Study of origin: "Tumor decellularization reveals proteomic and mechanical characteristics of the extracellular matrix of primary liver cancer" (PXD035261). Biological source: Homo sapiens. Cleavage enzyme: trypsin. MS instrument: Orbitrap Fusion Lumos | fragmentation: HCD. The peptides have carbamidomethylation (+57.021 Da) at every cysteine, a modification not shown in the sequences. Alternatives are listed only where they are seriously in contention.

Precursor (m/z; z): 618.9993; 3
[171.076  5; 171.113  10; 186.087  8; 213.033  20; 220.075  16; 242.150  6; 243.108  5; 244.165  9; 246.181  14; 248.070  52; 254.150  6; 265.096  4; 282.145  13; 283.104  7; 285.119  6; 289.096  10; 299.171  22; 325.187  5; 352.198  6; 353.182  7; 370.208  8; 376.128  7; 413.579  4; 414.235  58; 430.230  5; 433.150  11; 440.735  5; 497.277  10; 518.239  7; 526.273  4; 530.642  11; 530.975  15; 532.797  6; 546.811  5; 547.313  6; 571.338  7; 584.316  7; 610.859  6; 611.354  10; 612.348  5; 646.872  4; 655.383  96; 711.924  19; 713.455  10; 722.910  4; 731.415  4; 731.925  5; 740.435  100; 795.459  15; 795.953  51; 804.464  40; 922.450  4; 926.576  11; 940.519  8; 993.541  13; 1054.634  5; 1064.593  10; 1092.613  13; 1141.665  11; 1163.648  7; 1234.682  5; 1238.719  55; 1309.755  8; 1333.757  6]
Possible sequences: {"SCQGLAPSQGRPGLSLVK": "high"}
Modifications: only the fixed ones
Chemical formula: C78H135N25O25S
Calculated monoisotopic mass: 1853.9782 Da
Intensity explained: 67%
Cleavages seen: 10 of 17
Protein's organism: Homo sapiens
Neutral mass: 1853.976 Da
Peptide ends: one end was not made by the enzyme
Peak identities: 740.435 (y15^2), 655.383 (y13^2), 1238.719 (y12), 248.070 (b2), 795.953 (y16-NH3^2), 804.464 (y16^2), 299.171 (int(QGL)), 711.924 (y14^2), 220.075 (a2), 795.459 (y16-H2O^2), 246.181 (y2), 433.150 (b4), 1141.665 (y11), 926.576 (y9), 171.113 (int(GL)), 713.455 (y7), 611.354 (y12-NH3^2), 289.096 (int(CQ)), 1309.755 (y13), 370.208 (int(QGLA)), 186.087 (int(QG)), 376.128 (b3), 571.338 (y11^2), 610.859 (y12-H2O^2), 242.150 (int(GLA)), 1054.634 (y10), 731.925 (y15-NH3^2), 646.872 (y13-NH3^2), 526.273 (int(PSQGR))